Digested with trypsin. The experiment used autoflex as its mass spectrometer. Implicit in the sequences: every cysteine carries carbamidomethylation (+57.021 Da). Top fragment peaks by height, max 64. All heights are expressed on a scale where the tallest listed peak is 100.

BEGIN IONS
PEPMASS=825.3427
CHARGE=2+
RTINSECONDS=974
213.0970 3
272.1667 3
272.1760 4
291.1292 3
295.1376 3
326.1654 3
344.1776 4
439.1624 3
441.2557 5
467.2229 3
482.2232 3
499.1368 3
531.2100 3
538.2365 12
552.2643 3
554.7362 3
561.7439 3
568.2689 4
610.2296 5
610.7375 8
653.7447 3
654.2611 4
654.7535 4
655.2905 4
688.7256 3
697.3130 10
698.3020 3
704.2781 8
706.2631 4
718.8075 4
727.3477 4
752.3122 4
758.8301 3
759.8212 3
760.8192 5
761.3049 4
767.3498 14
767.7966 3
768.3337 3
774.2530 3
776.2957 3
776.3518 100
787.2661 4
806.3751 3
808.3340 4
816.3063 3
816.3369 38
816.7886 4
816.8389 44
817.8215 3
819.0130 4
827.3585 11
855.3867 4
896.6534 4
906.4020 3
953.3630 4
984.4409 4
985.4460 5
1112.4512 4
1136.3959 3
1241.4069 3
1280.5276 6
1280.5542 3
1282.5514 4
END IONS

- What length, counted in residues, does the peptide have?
  Number of residues: 15.

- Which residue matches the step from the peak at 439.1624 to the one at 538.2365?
  The spacing of 99.0741 matches valine (V), whose residue mass is 99.0684.

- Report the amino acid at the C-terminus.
  Arginine [R].

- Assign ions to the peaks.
  272.1760 → y2
439.1624 → y3
538.2365 → y4
953.3630 → y9
610.2296 → y11^2+
653.7447 → y12^2+
704.2781 → y13^2+
760.8192 → y14^2+
344.1776 → b3
568.2689 → b5
697.3130 → b6
1112.4512 → b11
855.3867 → y9-H3PO4
984.4409 → y10-H3PO4
655.2905 → y13-H3PO4^2+
752.3122 → y14-NH3^2+
326.1654 → b3-H2O
808.3340 → b7-H2O
1280.5276 → b13-H3PO4
776.3518 → precursor-H3PO4^2+
816.3369 → precursor-H2O^2+
816.8389 → precursor-NH3^2+
985.4460 → y10-H3PO4 isotope

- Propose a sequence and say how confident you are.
  EITSHEEGGGDVS(+79.97)PR
Assignment confidence: confident, 99%
Also possible: none